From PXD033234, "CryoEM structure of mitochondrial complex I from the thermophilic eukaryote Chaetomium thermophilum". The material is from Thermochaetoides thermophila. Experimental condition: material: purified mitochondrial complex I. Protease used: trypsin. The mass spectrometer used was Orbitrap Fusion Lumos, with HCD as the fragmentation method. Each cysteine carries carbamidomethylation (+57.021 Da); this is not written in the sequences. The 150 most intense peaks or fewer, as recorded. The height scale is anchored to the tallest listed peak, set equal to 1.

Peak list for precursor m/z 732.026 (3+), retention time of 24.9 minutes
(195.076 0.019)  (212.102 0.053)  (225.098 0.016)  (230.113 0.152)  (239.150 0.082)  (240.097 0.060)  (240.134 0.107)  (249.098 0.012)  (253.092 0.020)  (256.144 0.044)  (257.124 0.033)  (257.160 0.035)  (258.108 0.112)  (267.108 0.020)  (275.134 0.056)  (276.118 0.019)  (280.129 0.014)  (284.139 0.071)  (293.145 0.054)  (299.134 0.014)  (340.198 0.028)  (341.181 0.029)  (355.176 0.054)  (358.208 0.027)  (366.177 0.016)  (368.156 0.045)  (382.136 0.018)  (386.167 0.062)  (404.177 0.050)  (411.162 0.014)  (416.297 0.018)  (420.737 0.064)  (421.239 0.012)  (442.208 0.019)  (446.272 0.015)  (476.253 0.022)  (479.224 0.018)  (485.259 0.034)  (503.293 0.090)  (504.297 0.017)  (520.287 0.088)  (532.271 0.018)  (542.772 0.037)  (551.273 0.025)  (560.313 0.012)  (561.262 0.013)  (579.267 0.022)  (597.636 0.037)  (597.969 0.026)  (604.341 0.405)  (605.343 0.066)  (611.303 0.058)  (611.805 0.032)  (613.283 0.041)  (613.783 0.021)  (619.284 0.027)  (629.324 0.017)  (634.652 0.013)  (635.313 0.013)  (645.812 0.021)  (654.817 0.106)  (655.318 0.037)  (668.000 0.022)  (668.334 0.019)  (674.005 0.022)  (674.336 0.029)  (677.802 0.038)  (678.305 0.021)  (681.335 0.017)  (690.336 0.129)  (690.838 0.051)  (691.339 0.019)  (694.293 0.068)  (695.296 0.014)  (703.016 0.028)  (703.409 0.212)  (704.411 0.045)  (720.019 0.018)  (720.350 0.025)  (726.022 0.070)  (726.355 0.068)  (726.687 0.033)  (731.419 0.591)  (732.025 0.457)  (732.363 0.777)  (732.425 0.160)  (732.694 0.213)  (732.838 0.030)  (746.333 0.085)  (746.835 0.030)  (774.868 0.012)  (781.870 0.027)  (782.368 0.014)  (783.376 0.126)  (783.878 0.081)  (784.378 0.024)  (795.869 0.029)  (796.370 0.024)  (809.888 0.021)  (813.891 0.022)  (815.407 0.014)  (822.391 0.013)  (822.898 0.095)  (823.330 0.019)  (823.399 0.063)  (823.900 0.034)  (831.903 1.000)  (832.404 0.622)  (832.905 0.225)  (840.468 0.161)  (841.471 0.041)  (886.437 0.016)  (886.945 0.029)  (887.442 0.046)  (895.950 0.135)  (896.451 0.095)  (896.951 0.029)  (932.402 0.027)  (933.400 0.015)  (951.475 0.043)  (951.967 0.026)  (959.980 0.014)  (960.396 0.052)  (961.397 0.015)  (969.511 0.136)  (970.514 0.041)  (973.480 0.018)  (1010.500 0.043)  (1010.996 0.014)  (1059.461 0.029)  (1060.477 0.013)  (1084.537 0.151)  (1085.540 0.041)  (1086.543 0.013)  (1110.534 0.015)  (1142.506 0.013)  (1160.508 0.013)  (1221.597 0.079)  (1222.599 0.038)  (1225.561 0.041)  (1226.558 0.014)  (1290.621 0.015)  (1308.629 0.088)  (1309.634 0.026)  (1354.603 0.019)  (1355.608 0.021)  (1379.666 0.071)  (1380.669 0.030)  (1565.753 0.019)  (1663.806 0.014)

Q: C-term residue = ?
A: R = arginine.

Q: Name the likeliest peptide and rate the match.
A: SSTQKPWASHDEHVTGGTLR, almost certain

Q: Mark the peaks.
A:
y15(2+): 831.903
parent(3+) iso1: 732.363
y15(2+) iso1: 832.404
parent(3+): 732.025
y6: 604.341
y15(2+) iso2: 832.905
parent(3+) iso2: 732.694
y7: 703.409
y8: 840.468
internal TQ: 230.113
y10: 1084.537
y9: 969.511
y16(2+): 895.950
y13(2+): 690.336
y14(2+): 783.376
b3-H2O: 258.108
y12(2+): 654.817
y16(2+) iso1: 896.451
y15-H2O(2+): 822.898
y5: 503.293
y12: 1308.629
b13(2+): 746.333
y14(2+) iso1: 783.878
y11: 1221.597
internal PW: 284.139
y13: 1379.666
parent-H2O(3+): 726.022
parent-H2O(3+) iso1: 726.355
internal PWASHD: 694.293
y6 iso1: 605.343
y8(2+): 420.737
y15-H2O(2+) iso1: 823.399
b4-H2O: 386.167
y11(2+): 611.303
internal PWA: 355.176
internal TQ-H2O: 212.102
y13(2+) iso1: 690.838
b4: 404.177
y16-NH3(2+): 887.442
y7 iso1: 704.411
internal PW-CO: 256.144
y18(2+): 1010.500
b11: 1225.561
y10 iso1: 1085.540
y9 iso1: 970.514
b11(2+): 613.283
y8 iso1: 841.471
b12(2+): 677.802
y11 iso1: 1222.599
y10(2+): 542.772
y12(2+) iso1: 655.318
internal QK: 257.160
y9(2+): 485.259
y15-H2O(2+) iso2: 823.900
parent-H2O(3+) iso2: 726.687
y11(2+) iso1: 611.805
y13 iso1: 1380.669
b13(2+) iso1: 746.835
b14(2+): 795.869
y18(3+) iso1: 674.336
y16-H2O(2+): 886.945
y16(2+) iso2: 896.951
internal TQK-H2O: 340.198
y19(3+): 703.016
internal TQK: 358.208
y12 iso1: 1309.634
y14(2+) iso2: 784.378
b14(2+) iso1: 796.370
internal PWASH: 579.267
y9-H2O(2+): 476.253
y18(3+): 674.005
y12-H2O(2+): 645.812
b12(2+) iso1: 678.305
b11(2+) iso1: 613.783
b12 iso1: 1355.608
internal HD: 253.092
internal EH: 267.108
b3: 276.118
internal PWAS: 442.208
y13(2+) iso2: 691.339
b12: 1354.603
y14: 1565.753
b5: 532.271
internal HDE: 382.136
b9: 973.480
y5 iso1: 504.297
b6: 629.324
y13-H2O(2+): 681.335
b8: 886.437
internal EHV: 366.177
internal SH: 225.098
y12-H2O: 1290.621
b10: 1110.534
y4: 446.272
internal ASHD: 411.162
y18(2+) iso1: 1010.996
internal PWASHD iso1: 695.296
b7: 815.407
y17(2+): 959.980
b11 iso1: 1226.558
y10 iso2: 1086.543
y8(2+) iso1: 421.239
y14-NH3(2+): 774.868
internal EH-H2O: 249.098